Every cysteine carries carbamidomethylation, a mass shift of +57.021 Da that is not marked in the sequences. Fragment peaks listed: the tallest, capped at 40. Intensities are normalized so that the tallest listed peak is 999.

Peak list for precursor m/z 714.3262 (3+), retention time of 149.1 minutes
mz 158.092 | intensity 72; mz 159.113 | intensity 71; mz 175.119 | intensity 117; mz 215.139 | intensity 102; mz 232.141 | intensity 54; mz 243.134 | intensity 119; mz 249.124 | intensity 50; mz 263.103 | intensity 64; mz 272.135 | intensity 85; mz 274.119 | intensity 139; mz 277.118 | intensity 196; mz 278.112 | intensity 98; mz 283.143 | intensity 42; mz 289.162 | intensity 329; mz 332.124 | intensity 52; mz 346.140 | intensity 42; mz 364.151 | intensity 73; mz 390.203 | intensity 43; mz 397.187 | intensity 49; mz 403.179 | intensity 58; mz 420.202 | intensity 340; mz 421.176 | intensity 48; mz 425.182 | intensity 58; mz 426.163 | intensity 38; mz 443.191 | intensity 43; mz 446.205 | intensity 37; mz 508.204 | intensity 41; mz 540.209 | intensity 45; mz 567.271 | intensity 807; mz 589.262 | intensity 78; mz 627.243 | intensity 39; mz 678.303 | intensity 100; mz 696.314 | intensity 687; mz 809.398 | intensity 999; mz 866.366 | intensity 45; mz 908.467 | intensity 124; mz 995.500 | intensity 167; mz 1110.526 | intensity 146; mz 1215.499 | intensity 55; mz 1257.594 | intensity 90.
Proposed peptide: GSFESVGGYFDSVLEFMGGR
Match confidence: almost certain, 99%
Modified residues: none | Molecular formula: C96H137N23O31S | Precursor mass error: -0.2 ppm | Source protein: Group XIIB secretory phospholipase A2-like protein (PLA2G12B, A0A172EAM2) | Location: 59-78 | Order not fixed by the main ion series: G1-E4, V6-Y9
Peaks accounted for:
mz,ion
158.092,y1-17
175.119,y1
215.139,internal-LE-28
232.141,y2
243.134,internal-LE
249.124,internal-FE-28
263.103,internal-FD
272.135,y3-17
274.119,b3-18
277.118,internal-FE
278.112,internal-GGY
289.162,y3
346.140,internal-SFE-18
364.151,internal-SFE
390.203,internal-LEF
403.179,y4-17
420.202,y4
421.176,b4
425.182,internal-GGYF
508.204,b5
567.271,y5
589.262,b6-18
678.303,y6-18
696.314,y6
809.398,y7
866.366,b9-18
908.467,y8
995.500,y9
1110.526,y10
1215.499,b12-18
1257.594,y11

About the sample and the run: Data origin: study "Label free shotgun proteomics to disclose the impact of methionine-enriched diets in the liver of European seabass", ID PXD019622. The analysed material came from Dicentrarchus labrax. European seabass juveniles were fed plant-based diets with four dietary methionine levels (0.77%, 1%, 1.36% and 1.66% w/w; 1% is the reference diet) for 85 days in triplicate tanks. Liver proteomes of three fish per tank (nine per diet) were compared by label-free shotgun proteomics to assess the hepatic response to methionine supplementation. The sample: material: liver; time: 85 days of feeding. Peptides were generated by digestion with trypsin. The mass spectrometer used for acquisition was Q Exactive.